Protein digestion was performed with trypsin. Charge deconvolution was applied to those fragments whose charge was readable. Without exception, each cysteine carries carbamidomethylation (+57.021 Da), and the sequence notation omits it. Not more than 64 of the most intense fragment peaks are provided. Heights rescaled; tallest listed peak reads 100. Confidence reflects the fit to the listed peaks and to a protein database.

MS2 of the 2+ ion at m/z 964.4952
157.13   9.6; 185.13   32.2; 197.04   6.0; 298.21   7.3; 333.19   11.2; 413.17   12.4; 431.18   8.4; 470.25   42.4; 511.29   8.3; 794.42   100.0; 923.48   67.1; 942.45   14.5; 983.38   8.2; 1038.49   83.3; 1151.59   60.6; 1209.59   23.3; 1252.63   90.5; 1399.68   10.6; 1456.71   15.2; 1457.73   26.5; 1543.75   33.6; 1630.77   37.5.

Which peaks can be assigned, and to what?
y3 +ASR = 333.19 | y4 +H = 470.25 | y7 +PQV = 794.42 | y8 +E = 923.48 | y9 +D = 1038.49 | y10 +L = 1151.59 | y11 +T = 1252.63 | y12 +F = 1399.68 | y13 +G = 1456.71 | y14 +S = 1543.75 | y15 +S = 1630.77 | b2 +AL = 185.13 | b3 +L = 298.21 | b6-H2O = 511.29 | a2 = 157.13

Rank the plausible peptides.
ALLSSGFTLDEPQVHASR, very strong, 99%

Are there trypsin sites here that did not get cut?
No, none.

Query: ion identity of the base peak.
The ion y7 gives the peak at m/z 794.42; it corresponds to the last 7 residues (PQVHASR), charge 1+.

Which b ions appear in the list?
b2 and b3.